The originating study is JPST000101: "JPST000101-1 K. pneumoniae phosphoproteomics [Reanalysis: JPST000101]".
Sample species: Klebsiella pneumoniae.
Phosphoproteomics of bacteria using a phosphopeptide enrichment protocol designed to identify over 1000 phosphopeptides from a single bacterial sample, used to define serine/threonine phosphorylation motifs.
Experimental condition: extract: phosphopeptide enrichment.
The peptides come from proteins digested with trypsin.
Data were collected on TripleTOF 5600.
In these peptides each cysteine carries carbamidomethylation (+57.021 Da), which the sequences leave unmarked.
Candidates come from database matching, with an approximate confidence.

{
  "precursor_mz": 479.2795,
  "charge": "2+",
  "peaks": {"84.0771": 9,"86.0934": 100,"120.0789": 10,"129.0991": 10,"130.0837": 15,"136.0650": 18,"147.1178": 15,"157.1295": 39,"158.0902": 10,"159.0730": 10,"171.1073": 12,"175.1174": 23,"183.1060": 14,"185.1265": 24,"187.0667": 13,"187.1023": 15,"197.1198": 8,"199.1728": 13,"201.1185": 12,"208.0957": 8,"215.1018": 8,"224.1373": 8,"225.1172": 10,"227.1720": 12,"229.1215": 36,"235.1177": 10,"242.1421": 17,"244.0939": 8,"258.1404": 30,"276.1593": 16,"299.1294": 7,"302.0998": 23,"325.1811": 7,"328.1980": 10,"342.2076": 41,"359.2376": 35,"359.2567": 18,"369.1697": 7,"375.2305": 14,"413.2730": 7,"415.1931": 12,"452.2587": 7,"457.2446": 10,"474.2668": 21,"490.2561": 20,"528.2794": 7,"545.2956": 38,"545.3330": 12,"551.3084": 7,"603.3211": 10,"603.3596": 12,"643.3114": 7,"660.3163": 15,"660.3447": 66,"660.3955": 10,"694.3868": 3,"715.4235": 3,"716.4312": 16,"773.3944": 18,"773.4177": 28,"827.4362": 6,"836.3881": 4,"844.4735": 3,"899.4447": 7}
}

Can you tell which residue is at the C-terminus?
Arginine (R).

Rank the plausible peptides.
ALIDADLAR (98%)

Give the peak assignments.
175.1174 y1, 359.2376 y3, 474.2668 y4, 545.2956 y5, 660.3163 y6, 773.4177 y7, 185.1265 b2, 158.0902 y1-17, 342.2076 y3-17, 457.2446 y4-17, 229.1215 y4-17^2+, 528.2794 y5-17, 643.3114 y6-17, 694.3868 b7-18, 157.1295 a2, 86.0934 imm. L/I

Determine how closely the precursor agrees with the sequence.
The calculated value is m/z 479.2718, and the resulting error is +16.0 ppm.

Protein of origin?
Regulator of ribonuclease activity A (rraA, A6TGB9), residues 72 to 80.

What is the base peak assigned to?
m/z 86.0934 is assigned as imm. L/I, that is, the immonium ion of leucine or isoleucine.